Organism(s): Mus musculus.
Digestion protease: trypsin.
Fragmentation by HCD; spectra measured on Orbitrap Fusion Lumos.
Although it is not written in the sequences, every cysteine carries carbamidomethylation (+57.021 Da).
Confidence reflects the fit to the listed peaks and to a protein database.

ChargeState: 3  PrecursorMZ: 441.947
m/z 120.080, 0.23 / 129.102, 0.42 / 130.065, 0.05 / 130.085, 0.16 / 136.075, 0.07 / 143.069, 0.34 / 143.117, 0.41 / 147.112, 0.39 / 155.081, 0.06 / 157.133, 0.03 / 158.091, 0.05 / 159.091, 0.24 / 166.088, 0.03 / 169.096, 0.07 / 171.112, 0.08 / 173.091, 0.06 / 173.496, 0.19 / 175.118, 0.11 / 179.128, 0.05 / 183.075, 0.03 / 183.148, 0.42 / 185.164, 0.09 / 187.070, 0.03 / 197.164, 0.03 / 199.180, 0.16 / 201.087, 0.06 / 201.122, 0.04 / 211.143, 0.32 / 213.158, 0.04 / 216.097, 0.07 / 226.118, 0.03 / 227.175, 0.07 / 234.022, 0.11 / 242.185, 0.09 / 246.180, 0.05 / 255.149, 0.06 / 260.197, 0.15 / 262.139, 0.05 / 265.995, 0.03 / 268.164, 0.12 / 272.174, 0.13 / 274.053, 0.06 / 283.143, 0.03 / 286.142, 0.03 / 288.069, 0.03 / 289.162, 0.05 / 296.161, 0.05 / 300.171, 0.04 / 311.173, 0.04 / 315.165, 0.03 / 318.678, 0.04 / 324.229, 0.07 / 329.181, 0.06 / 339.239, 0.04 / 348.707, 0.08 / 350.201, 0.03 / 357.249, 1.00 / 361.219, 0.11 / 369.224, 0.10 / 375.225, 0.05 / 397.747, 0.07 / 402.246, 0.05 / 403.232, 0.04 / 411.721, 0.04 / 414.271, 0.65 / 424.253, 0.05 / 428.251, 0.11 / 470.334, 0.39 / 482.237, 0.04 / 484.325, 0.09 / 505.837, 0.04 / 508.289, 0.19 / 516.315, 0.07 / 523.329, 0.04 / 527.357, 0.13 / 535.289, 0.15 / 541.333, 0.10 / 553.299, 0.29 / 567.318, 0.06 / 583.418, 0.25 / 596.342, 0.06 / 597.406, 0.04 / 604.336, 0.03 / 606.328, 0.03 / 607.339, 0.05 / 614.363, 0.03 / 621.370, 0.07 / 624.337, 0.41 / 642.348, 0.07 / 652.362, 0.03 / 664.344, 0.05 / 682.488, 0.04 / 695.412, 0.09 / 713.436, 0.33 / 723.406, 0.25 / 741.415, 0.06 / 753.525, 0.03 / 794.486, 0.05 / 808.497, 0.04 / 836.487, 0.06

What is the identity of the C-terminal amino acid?
Lysine, symbol K.

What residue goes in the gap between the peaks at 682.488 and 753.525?
The gap is 71.037, which matches alanine (A), residue mass 71.037.

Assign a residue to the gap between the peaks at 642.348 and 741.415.
Observed difference: 99.067. Matching residue: valine (V). Residue mass: 99.068.

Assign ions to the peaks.
147.11  y1 +K
260.20  y2 +I
357.25  y3 +P
179.13  y3^2
470.33  y4 +L
583.42  y5 +I
682.49  y6 +V
753.53  y7 +A
505.84  y9^2 +KE
201.09  b2 +EA
642.35  b6
741.42  b7 +V
129.10  y1-H2O
130.09  y1-NH3
242.19  y2-H2O
339.24  y3-H2O
183.08  b2-H2O
296.16  b3-H2O
424.25  b4-H2O
553.30  b5-H2O
624.34  b6-H2O
723.41  b7-H2O
836.49  b8-H2O
173.09  a2
311.17  int(KEA-H2O)
324.23  int(ILP)
329.18  int(KEA)
428.25  int(KEAV)

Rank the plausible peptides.
EALKEAVILPIK (secure)

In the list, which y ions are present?
y1, y2, y3, y4, y5, y6, y7 and y9.